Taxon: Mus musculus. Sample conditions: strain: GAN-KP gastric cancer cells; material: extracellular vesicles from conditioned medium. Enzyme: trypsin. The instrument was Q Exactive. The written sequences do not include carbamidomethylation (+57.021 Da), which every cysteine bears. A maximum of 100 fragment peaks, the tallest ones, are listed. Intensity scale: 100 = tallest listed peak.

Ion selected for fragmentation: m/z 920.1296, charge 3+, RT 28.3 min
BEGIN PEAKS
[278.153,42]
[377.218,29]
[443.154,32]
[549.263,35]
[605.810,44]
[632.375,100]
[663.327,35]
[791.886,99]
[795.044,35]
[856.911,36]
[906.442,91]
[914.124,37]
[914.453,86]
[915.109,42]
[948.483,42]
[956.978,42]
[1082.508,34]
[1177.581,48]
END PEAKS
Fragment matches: 278.153: y2 | 377.218: y3 | 549.263: y5 | 948.483: y9 | 1082.508: b10 | 605.810: b11++ | 663.327: b12++ | 791.886: b15++ | 914.124: precursor-H2O+++ | 914.453: precursor-NH3+++
First choice: RPQPSGSKEDKDGSLEVTGQLGDVMK
P(correct): 90%
Modifications: none
Mass error: +2.4 ppm
Matched intensity: 53%
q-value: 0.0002